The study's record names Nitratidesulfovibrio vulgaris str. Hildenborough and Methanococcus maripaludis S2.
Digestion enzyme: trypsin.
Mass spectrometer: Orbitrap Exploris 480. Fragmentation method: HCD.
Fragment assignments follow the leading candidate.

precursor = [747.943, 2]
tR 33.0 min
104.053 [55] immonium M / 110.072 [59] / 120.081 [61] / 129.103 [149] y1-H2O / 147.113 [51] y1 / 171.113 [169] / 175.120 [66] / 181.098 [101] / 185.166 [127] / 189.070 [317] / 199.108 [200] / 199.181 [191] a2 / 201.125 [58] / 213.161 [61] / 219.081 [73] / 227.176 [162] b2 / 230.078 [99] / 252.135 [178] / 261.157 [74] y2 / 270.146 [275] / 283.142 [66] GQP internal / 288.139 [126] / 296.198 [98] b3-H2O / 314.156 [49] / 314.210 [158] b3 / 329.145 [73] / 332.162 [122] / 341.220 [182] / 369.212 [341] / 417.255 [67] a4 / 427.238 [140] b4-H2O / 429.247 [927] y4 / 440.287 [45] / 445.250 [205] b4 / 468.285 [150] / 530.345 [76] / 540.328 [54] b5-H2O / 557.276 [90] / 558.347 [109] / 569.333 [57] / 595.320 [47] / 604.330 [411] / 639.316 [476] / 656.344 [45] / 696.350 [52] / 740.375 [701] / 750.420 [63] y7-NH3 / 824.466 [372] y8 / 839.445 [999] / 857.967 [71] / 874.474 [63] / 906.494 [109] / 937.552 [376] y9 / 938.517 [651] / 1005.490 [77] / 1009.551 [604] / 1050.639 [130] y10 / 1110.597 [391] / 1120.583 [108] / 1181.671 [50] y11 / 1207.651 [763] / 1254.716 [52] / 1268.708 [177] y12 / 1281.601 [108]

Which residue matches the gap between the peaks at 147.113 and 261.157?
It works out to 114.044, which fits asparagine (N) (residue mass 114.043).

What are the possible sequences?
LLSMIIGQPIPANK - firm
Likely also present: MGVPTAVVTPFYGR/2 at m/z 747.90, with 175.120 is y1, 189.070 is b2, 288.139 is b3, 557.276 is b6, 656.344 is b7, 740.375 is y6, 839.445 is y7, 938.517 is y8, 1009.551 is y9, 1110.597 is y10, 1207.651 is y11